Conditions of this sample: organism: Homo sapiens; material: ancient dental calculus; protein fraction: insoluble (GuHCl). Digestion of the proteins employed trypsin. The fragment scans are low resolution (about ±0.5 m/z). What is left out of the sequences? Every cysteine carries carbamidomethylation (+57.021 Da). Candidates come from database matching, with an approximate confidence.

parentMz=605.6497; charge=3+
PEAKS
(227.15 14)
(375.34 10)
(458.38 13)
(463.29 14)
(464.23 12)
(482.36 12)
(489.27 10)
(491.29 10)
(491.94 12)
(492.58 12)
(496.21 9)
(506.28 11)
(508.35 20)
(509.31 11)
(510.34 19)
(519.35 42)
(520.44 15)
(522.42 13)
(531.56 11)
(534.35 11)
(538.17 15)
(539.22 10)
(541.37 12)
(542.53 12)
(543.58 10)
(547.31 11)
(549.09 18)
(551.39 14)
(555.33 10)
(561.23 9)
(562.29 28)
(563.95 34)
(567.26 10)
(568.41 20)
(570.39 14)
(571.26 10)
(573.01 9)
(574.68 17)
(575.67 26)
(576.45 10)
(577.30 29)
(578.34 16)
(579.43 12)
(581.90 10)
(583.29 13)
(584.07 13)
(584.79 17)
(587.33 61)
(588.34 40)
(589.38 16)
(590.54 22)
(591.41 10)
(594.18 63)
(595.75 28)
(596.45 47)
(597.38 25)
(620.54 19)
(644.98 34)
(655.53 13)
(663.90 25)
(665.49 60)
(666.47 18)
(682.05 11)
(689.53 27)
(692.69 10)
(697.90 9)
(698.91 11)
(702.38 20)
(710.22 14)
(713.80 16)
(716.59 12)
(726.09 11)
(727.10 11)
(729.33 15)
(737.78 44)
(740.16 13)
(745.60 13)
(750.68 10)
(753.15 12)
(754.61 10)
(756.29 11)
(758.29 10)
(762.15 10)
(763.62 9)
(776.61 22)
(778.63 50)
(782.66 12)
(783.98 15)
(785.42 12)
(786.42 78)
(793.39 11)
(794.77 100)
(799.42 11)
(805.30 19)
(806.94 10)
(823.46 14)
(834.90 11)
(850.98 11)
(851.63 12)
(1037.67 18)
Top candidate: LIDFSLSNM(ox)INSGFLK, 0.99
Modifications: oxidation on M9
Intensity explained: 25%
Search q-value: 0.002
Stretches of unproven order: N8-M9, S12-K16
Annotation: 489.27 (b4), 519.35 (b9 2+), 551.39 (y5), 563.95 (y10 2+), 620.54 (y11 2+), 665.49 (y6), 666.47 (y6 isotope), 689.53 (b6), 737.78 (y13 2+), 776.61 (b7), 778.63 (y7 or b14 2+), 794.77 (y14 2+), 851.63 (y15 2+), 1037.67 (b9)